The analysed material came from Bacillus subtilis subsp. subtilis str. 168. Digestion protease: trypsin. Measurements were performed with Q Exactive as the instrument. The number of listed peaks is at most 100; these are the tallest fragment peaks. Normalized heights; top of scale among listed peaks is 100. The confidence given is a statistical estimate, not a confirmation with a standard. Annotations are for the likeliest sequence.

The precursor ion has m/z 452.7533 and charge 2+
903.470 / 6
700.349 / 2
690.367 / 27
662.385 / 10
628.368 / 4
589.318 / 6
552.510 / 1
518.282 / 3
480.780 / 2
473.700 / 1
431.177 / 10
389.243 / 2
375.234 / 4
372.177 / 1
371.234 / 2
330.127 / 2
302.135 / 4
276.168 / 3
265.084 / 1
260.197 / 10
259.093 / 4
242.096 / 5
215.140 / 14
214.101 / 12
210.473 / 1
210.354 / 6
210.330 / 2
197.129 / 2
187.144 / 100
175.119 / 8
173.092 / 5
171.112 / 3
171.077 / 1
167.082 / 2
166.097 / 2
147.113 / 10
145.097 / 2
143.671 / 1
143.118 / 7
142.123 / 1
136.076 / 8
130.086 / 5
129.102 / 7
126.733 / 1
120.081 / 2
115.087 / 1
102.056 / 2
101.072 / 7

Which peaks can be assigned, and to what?
mz,ion
147.113,y_1 +K
260.197,y_2 +I
389.243,y_3 +E
518.282,y_4 +E
589.318,y_5 +A
690.367,y_6 +T
215.140,b_2 +TL
129.102,y_1-H2O
130.086,y_1-NH3
197.129,b_2-H2O
187.144,a_2
145.097,internal-TA-CO
173.092,internal-TA
259.093,internal-EE
302.135,internal-TAE
330.127,internal-AEE
372.177,internal-EEI
431.177,internal-TAEE
102.056,immonium E

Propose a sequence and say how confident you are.
TLTAEEIK, probability 99%

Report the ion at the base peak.
The peak at m/z 187.144 is the ion a_2, which here means the first 2 residues (TL), charge 1+, minus CO.

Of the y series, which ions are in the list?
y1, y2, y3, y4, y5 and y6.

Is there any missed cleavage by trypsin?
It has none.